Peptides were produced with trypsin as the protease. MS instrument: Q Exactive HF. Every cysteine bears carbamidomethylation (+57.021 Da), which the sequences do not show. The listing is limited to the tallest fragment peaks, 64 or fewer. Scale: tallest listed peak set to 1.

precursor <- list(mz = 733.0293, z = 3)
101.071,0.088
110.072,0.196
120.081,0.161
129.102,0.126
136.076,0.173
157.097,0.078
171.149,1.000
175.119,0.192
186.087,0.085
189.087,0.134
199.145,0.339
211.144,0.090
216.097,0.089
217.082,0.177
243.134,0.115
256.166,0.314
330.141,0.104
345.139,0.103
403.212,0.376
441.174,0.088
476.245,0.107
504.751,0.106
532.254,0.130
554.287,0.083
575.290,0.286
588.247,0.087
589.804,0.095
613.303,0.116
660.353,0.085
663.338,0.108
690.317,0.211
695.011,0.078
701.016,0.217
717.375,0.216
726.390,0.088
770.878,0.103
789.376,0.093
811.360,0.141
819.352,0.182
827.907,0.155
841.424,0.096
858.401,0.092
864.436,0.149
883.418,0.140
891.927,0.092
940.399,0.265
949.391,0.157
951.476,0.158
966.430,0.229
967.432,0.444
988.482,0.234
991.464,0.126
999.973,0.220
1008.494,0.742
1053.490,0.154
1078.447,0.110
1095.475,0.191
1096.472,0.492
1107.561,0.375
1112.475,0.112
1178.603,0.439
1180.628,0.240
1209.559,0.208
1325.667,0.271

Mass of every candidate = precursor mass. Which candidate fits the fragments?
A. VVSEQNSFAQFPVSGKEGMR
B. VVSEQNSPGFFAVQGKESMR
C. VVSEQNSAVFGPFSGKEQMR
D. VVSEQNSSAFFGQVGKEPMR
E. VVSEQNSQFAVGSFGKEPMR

Result: E, VVSEQNSQFAVGSFGKEPMR.

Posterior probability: 99%
Marked peaks:
m/z 175.119: y_1
m/z 403.212: y_3
m/z 532.254: y_4
m/z 660.353: y_5
m/z 717.375: y_6
m/z 864.436: y_7
m/z 951.476: y_8
m/z 476.245: y_8++
m/z 1008.494: y_9
m/z 504.751: y_9++
m/z 1107.561: y_10
m/z 554.287: y_10++
m/z 1178.603: y_11
m/z 589.804: y_11++
m/z 1325.667: y_12
m/z 663.338: y_12++
m/z 770.878: y_14++
m/z 827.907: y_15++
m/z 891.927: y_16++
m/z 999.973: y_18++
m/z 199.145: b_2
m/z 991.464: y_9-NH3
m/z 883.418: y_16-NH3++
m/z 171.149: a_2
m/z 129.102: internal-VG-CO
m/z 157.097: internal-VG
m/z 189.087: internal-SE-CO
m/z 216.097: internal-SQ
m/z 217.082: internal-SE
m/z 330.141: internal-QNS
m/z 345.139: internal-SEQ
m/z 101.071: imm Q
m/z 120.081: imm F
Another precursor seems to contribute: SRLESSECYVFDLHTAER (3+, m/z 733.68): y_5 613.303, y_6 726.390, b_7 789.376, y_8 988.482, b_9 1112.475